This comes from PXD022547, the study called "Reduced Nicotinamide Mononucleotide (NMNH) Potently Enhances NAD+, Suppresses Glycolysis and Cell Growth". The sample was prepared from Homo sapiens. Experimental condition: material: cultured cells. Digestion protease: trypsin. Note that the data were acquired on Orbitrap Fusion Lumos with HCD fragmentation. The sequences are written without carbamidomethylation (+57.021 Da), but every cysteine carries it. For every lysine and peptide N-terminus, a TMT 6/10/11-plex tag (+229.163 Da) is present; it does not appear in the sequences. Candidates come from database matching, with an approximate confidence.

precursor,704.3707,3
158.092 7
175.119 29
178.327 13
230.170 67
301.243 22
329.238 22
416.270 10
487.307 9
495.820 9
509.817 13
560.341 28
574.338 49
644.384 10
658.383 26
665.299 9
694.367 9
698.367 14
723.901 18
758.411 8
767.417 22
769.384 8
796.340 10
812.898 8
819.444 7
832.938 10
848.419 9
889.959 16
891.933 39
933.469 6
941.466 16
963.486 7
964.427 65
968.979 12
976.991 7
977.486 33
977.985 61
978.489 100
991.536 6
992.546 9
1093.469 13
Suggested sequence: VSASSKEPAMSMNSAR
ID confidence: 0.99
Mods: only the fixed ones
Precursor mass error: -0.7 ppm
Backbone bonds with an ion: 13 of 15
Precursor neutral mass: 2110.090 Da
Residues whose order the peaks leave open: S5-K6, P8-A9
Peak annotations: {"y1": 175.119, "y6": 665.299, "y7": 796.340, "y9": 964.427, "y10": 1093.469, "y12 2+": 769.384, "y13 2+": 812.898, "y14 2+": 848.419, "y15 2+": 891.933, "b1": 329.238, "b2": 416.270, "b3": 487.307, "b4": 574.338, "b6 2+": 509.817, "b9 2+": 658.383, "b10 2+": 723.901, "b11 2+": 767.417, "b12 2+": 832.938, "b13 2+": 889.959, "b14 2+": 933.469, "y1-NH3": 158.092, "b11-H2O 2+": 758.411, "a1": 301.243, "prec-H2O 3+": 698.367, "cleaved tag": 230.170}